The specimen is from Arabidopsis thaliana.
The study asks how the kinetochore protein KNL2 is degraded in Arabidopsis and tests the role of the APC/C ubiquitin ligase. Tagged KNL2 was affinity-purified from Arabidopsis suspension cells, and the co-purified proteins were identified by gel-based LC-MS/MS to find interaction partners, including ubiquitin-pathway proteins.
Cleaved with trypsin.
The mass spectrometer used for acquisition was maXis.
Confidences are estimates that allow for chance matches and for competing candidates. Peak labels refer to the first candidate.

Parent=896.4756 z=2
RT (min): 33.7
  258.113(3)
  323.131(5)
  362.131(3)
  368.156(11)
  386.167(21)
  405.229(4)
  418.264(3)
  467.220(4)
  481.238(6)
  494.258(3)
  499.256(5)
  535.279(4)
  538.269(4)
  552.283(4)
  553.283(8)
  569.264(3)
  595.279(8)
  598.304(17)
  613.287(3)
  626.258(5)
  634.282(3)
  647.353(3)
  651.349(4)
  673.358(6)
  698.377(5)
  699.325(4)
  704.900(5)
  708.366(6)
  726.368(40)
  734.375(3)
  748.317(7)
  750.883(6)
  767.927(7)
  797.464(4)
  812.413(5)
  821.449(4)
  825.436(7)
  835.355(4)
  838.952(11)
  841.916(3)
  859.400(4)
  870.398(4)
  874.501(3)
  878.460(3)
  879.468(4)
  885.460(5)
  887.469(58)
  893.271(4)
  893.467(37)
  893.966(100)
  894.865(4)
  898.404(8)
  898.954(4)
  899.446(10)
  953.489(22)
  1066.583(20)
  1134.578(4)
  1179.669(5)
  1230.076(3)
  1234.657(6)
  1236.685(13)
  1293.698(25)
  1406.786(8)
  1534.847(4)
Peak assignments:
ion	m/z
y6	598.30
y9	825.44
y10	953.49
y12	1179.67
y13	1236.69
y14	1293.70
y14++	647.35
y15	1406.79
y16	1534.85
y16++	767.93
b2	258.11
b3	386.17
b4	499.26
b6	613.29
b7	726.37
b10	1066.58
b3-H2O	368.16
b4-H2O	481.24
b5-H2O	538.27
b6-H2O	595.28
b7-H2O	708.37
b8-H2O	821.45
parent-H2O++	887.47
Likeliest peptide: EQQIGGIIQVGAHGTGAR (0.99)
Modified residues: none; Chemical formula: C75H126N26O25; Calculated monoisotopic mass: 1790.9387 Da; Precursor error: -1.2 ppm; Explained intensity: 49%; Bonds covered: 10 of 17; Protein match: L-galactono-1,4-lactone dehydrogenase, mitochondrial (GLDH, Q9SU56); Stretches of unproven order: E1-Q2, G11-A12, H13-R18